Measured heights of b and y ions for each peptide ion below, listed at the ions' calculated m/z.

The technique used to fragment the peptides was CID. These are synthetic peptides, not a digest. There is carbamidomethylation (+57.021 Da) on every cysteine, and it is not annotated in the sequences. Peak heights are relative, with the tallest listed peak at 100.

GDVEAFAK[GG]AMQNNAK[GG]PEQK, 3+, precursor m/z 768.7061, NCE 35
272.124(4) (b3)
275.171(6) (y2)
372.206(4) (y5(2+))
401.167(6) (b4)
404.214(1) (y3)
407.725(1) (y6(2+))
464.746(2) (y7(2+))
472.204(13) (b5)
501.267(84) (y4)
502.246(22) (b9(2+))
521.767(6) (y8(2+))
567.766(3) (b10(2+))
585.797(10) (y9(2+))
619.272(14) (b6)
631.795(2) (b11(2+))
651.317(24) (y10(2+))
686.836(43) (y11(2+))
688.817(4) (b12(2+))
690.309(20) (b7)
743.405(22) (y5)
745.838(7) (b13(2+))
781.357(5) (b14(2+))
807.904(24) (y12(2+))
814.442(12) (y6)
843.423(66) (y13(2+))
902.426(46) (b15(2+))
916.957(100) (y14(2+))
928.485(6) (y7)
932.447(16) (b8)
950.952(1) (b16(2+))
952.476(71) (y15(2+))
1003.484(12) (b9)
1015.473(10) (b17(2+))
1016.997(17) (y16(2+))
1042.528(8) (y8)
1066.531(5) (y17(2+))
1079.503(16) (b18(2+))
1134.525(7) (b10)
1170.586(2) (y9)
1262.583(5) (b11)
1372.664(1) (y11)
1376.626(1) (b12)

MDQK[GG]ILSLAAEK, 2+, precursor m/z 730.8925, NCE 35
247.075(3) (b2)
276.155(8) (y2)
347.193(26) (y3)
366.219(1) (y7(2+))
375.133(11) (b3)
418.230(32) (y4)
422.223(2) (b6(2+))
465.739(8) (b7(2+))
522.281(2) (b8(2+))
531.314(25) (y5)
543.830(6) (y9(2+))
557.800(7) (b9(2+))
593.318(7) (b10(2+))
607.859(39) (y10(2+))
617.271(54) (b4)
618.346(100) (y6)
657.840(7) (b11(2+))
665.372(28) (y11(2+))
843.439(46) (b6)
844.514(81) (y8)
930.471(15) (b7)
1043.555(20) (b8)
1086.652(28) (y9)
1114.593(17) (b9)
1185.630(12) (b10)
1214.710(4) (y10)
1314.672(17) (b11)
1329.737(2) (y11)

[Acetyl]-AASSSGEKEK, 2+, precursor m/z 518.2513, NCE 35
185.092(15) (b2)
272.124(15) (b3)
276.155(5) (y2)
359.156(3) (b4)
382.693(15) (y7(2+))
404.250(11) (y3)
426.209(54) (y8(2+))
445.199(12) (b9(2+))
446.188(10) (b5)
461.727(100) (y9(2+))
503.210(81) (b6)
533.293(13) (y4)
590.314(61) (y5)
632.252(23) (b7)
677.346(48) (y6)
760.347(1) (b8)
764.378(31) (y7)
851.411(21) (y8)
889.390(19) (b9)
922.448(9) (y9)

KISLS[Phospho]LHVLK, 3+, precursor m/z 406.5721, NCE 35
130.602(9) (y2(2+))
147.113(16) (y1)
165.113(33) (b3(2+))
180.136(2) (y3(2+))
242.186(20) (b2)
248.666(53) (y4(2+))
260.197(33) (y2)
305.154(11) (b5(2+))
329.218(8) (b3)
359.265(42) (y3)
388.707(44) (y6(2+))
430.225(42) (b7(2+))
442.302(2) (b4)
445.249(3) (y7(2+))
479.760(32) (b8(2+))
488.765(21) (y8(2+))
496.324(100) (y4)
536.302(24) (b9(2+))
545.307(27) (y9(2+))
609.408(13) (y5)
722.385(5) (b6)
859.444(1) (b7)

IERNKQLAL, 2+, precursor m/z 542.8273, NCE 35
203.139(2) (y2)
243.134(4) (b2)
316.223(2) (y3)
321.190(2) (b5(2+))
385.219(8) (b6(2+))
399.235(5) (b3)
421.764(16) (y7(2+))
441.761(39) (b7(2+))
444.282(3) (y4)
477.280(55) (b8(2+))
486.285(100) (y8(2+))
513.278(7) (b4)
641.373(12) (b5)
686.420(1) (y6)
769.432(14) (b6)
842.521(3) (y7)
882.516(3) (b7)
953.553(1) (b8)
971.563(3) (y8)

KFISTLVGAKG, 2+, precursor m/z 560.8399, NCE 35
204.134(8) (y2)
275.171(1) (y3)
276.171(9) (b2)
332.193(13) (y4)
389.255(11) (b3)
423.258(1) (y9(2+))
431.261(11) (y5)
459.276(3) (b9(2+))
476.287(5) (b4)
496.792(3) (y10(2+))
523.324(19) (b10(2+))
544.345(20) (y6)
577.334(3) (b5)
645.393(8) (y7)
690.419(8) (b6)
732.425(41) (y8)
789.487(24) (b7)
845.509(64) (y9)
846.508(31) (b8)
917.545(52) (b9)
992.578(100) (y10)

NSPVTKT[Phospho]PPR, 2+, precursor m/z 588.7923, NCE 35
175.119(6) (y1)
202.082(2) (b2)
272.172(2) (y2)
299.135(1) (b3)
369.224(100) (y3)
390.194(2) (y6(2+))
398.203(3) (b4)
404.684(2) (b7(2+))
439.728(16) (y7(2+))
453.210(5) (b8(2+))
488.255(68) (y8(2+))
499.251(4) (b5)
501.736(2) (b9(2+))
531.771(18) (y9(2+))
550.238(6) (y4)
627.346(9) (b6)
678.333(4) (y5)
779.381(11) (y6)
808.360(15) (b7)
878.450(3) (y7)
975.502(7) (y8)
1002.466(4) (b9)